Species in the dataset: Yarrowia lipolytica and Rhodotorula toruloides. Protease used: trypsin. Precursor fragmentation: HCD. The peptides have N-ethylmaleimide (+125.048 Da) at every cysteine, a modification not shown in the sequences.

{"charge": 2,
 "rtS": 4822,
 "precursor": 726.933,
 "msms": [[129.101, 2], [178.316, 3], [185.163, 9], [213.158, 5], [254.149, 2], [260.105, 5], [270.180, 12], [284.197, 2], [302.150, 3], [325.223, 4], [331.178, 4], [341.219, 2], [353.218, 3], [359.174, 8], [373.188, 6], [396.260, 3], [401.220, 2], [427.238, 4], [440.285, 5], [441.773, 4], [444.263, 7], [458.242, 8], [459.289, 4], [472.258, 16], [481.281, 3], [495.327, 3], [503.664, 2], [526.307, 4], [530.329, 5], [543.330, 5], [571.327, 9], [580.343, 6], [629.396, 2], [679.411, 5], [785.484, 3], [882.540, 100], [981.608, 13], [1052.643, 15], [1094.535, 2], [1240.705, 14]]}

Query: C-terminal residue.
Lysine, written K.

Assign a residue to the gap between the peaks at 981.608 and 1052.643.
Subtraction gives 71.035, which matches the residue mass of alanine (A) (71.037).

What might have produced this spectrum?
VLGMAVPGVVAGVVGK (confidence 0.99)

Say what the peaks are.
459.289 y5; 530.329 y6; 629.396 y7; 785.484 y9; 882.540 y10; 441.773 y10^2; 981.608 y11; 1052.643 y12; 1240.705 y14; 213.158 b2; 270.180 b3; 401.220 b4; 472.258 b5; 571.327 b6; 129.101 y1-18; 185.163 a2; 444.263 a5; 543.330 a6; 254.149 internal-VPG; 260.105 internal-GMA; 302.150 internal-LGM; 353.218 internal-VPGV; 359.174 internal-GMAV; 373.188 internal-LGMA